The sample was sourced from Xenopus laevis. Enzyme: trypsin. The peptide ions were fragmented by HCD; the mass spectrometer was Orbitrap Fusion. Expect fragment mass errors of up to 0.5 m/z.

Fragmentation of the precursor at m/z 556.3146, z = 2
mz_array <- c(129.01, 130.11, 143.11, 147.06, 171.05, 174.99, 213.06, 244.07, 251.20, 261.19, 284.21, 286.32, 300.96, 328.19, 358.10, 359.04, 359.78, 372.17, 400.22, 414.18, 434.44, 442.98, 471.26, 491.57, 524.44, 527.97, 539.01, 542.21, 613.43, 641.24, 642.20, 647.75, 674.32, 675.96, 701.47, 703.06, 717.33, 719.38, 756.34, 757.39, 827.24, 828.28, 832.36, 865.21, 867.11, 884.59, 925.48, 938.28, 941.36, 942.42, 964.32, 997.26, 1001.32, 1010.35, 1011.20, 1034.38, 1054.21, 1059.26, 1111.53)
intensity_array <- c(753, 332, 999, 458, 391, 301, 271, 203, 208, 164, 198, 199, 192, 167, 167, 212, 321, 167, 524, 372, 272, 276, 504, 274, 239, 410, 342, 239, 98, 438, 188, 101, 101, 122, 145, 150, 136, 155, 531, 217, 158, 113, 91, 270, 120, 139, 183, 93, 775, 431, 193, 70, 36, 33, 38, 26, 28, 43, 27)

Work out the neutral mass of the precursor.
1110.615 Da, which is the difference m/z − 1.00728 multiplied by 2.

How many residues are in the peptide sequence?
10 amino acid residues.

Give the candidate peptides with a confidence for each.
GIGQDIQPKR, 0.99

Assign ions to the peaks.
a2: 143.11
b2: 171.05
y1: 174.99
a4: 328.19
y3: 400.22
y7(2+) or a5: 442.98
b5 or y8(2+): 471.26
y9(2+) or y4: 527.97
y5: 641.24
y5 iso1: 642.20
y6: 756.34
y6 iso1: 757.39
y7: 884.59
y8: 941.36
y8 iso1: 942.42

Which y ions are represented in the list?
y1, y3, y5, y6, y7 and y8.

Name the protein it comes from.
60S ribosomal protein L7a (XELAEV_18041589mg, A0A974C2F2), residues 67 to 76; the same sequence is also encoded elsewhere (other genes: 5).